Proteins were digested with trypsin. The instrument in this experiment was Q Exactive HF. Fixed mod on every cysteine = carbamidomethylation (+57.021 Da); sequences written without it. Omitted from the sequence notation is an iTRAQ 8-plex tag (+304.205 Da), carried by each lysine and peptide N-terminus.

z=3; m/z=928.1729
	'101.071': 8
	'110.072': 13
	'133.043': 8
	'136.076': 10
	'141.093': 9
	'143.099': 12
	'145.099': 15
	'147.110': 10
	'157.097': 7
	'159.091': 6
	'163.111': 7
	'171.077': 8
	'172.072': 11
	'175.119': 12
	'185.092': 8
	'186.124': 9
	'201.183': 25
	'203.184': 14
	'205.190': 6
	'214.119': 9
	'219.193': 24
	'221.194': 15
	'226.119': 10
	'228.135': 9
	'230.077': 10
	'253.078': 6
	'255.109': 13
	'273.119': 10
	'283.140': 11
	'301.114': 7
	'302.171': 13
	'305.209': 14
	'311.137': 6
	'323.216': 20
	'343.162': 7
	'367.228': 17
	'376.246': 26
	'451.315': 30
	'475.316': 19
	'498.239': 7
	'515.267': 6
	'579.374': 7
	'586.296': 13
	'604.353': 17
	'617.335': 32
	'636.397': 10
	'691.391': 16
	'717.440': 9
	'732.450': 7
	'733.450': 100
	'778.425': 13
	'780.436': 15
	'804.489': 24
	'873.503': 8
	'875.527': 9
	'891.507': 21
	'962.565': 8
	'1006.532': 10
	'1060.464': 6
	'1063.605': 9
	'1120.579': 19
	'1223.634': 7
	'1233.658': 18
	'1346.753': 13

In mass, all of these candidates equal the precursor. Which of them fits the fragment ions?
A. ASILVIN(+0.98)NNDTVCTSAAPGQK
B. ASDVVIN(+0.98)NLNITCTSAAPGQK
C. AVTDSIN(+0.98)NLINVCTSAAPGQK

C, which is AVTDSIN(+0.98)NLINVCTSAAPGQK.

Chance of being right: 95%
Assignments: 101.071 Imm-Q | 133.043 Imm-C(cam) | 186.124 internal NV-CO | 214.119 internal NV | 226.119 internal APG | 228.135 internal NL | 230.077 internal N(+0.98)N | 283.140 internal PGQ | 343.162 internal IN(+0.98)N | 367.228 y4^2 | 376.246 b1 | 451.315 y1 | 475.316 b2 | 579.374 y2 | 636.397 y3 | 691.391 b4 | 733.450 y4 | 778.425 b5 | 804.489 y5 | 873.503 b6-H2O | 875.527 y6 | 891.507 b6 | 962.565 y7 | 1006.532 b7 | 1063.605 y8 | 1120.579 b8 | 1223.634 y9 | 1233.658 b9 | 1346.753 b10